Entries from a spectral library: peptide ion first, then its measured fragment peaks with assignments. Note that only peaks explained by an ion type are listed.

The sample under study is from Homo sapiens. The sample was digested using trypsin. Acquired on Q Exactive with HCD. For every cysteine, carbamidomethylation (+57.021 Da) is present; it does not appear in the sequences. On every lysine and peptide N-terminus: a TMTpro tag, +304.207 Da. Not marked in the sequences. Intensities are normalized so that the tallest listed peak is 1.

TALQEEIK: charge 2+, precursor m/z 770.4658
305.214=0.27 (intact tag)
406.261=0.43 (b1)
451.319=1.00 (y1)
477.298=0.42 (b2)
564.404=0.32 (y2)
590.382=0.34 (b3)
693.449=0.12 (y3)
718.439=0.22 (b4)
822.486=0.19 (y4)
847.482=0.20 (b5)
950.546=0.10 (y5)
976.524=0.30 (b6)
1089.608=0.25 (b7)
1134.664=0.12 (y7)
Chance of being right: 0.99

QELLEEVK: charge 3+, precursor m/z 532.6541
102.055=0.54 (imm E)
215.139=0.07 (int. EL-CO)
241.081=0.13 (int. EE-H2O)
243.134=0.23 (int. EL)
259.092=0.20 (int. EE)
305.214=0.10 (intact tag)
433.273=0.14 (b1)
451.319=1.00 (y1)
550.387=0.33 (y2)
562.314=0.47 (b2)
675.398=0.62 (b3)
679.431=0.13 (y3)
788.482=0.19 (b4)
808.472=0.10 (y4)
917.523=0.11 (b5)
1046.568=0.08 (b6)
Chance of being right: 0.99